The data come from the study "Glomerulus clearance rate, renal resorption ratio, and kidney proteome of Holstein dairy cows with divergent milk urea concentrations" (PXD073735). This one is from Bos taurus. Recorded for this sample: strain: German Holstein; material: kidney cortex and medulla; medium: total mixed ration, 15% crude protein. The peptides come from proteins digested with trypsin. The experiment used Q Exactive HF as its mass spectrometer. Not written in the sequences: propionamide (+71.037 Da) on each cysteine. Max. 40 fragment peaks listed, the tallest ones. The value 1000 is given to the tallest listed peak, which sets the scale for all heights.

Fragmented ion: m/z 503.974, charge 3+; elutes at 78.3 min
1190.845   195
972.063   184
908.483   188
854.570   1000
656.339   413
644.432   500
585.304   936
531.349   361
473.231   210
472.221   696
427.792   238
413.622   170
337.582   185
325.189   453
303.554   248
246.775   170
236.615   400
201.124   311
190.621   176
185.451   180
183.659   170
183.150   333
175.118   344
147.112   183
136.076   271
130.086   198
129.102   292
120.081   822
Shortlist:
1) PQVM[+15.9949]LAPLISIALK - very strong
Modifications: oxidation on M4
Elemental formula: C70H124N16O18S
Theoretical neutral mass: 1508.9000 Da
Explained intensity: 57%
Bond coverage: 7 of 13
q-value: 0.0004
Protein: Phosphoglucomutase-1 (PGM1, Q08DP0)
Location: 532-545
Observed mass: 1508.900 Da
Peptide ends: one end was not made by the enzyme
Order not fixed by the main ion series: P1-V3, P7-L8, S10-L13
Interpreted peaks: y1-H2O 129.102; y1-NH3 130.086; y1 147.112; internal IS 201.124; b3 325.189; y8^2 427.792; b4 472.221; y5 531.349; b5 585.304; y6 644.432; b6 656.339; y8 854.570